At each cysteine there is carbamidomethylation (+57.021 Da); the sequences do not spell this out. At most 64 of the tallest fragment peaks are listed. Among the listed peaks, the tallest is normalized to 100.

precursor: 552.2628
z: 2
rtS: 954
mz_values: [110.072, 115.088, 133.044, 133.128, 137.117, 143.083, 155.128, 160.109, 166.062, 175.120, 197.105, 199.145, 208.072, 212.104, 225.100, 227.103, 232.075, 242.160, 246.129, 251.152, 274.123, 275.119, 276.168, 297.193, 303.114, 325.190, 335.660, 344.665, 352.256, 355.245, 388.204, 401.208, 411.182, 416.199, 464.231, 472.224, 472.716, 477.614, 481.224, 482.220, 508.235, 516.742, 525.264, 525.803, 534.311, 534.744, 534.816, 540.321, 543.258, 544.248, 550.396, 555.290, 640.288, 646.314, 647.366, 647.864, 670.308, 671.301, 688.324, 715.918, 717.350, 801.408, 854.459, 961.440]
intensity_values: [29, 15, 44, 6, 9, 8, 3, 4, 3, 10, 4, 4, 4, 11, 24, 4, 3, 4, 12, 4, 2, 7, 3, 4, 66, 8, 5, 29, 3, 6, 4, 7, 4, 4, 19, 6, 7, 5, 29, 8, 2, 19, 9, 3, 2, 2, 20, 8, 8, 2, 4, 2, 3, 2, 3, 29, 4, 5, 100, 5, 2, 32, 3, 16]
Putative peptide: AACIHSGMTR, 99%
Molecular formula: C43H74N16O14S2
Theoretical neutral mass: 1102.5012 Da
Explained intensity: 74%
From protein: ATP-dependent DNA helicase Q4 (RECQL4, O94761)
Position in protein: 550-559
Order taken from the database: H5-S6, G7-M8
Ions assigned:
| m/z | ion |
|---|---|
| 688.324 | y6 |
| 303.114 | b3 |
| 133.044 | immonium C(cam) |
| 801.408 | y7 |
| 110.072 | immonium H |
| 481.224 | y8 2+ |
| 344.665 | y6 2+ |
| 225.100 | int HS |
| 464.231 | y4 |
| 516.742 | y9 2+ |
| 961.440 | y8 |
| 115.088 | a2 |
| 246.129 | int CI-CO |
| 175.120 | y1 |
| 143.083 | b2 |
| 482.220 | int ACIH |
| 543.258 | precursor-H2O 2+ |
| 401.208 | y7 2+ |
| 275.119 | a3 |
| 335.660 | y6-H2O 2+ |
| 671.301 | y6-NH3 |
| 197.105 | int HS-CO |
| 411.182 | int CIH |
| 251.152 | int IH |
| 416.199 | b4 |
| 388.204 | a4 |
| 670.308 | y6-H2O |
| 232.075 | int AC |
| 640.288 | b6 |
| 276.168 | y2 |
| 274.123 | int CI |

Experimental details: organism=Homo sapiens. The sample: extract: whole proteome; method: triplex SILAC (light/medium/heavy), basic reversed-phase fractionation, Q Exactive; silac mix: light DMSO, medium lenalidomide 1 uM, heavy lenalidomide 10 uM; fraction: 17. Proteins were proteolysed with trypsin. Fragmentation type: HCD.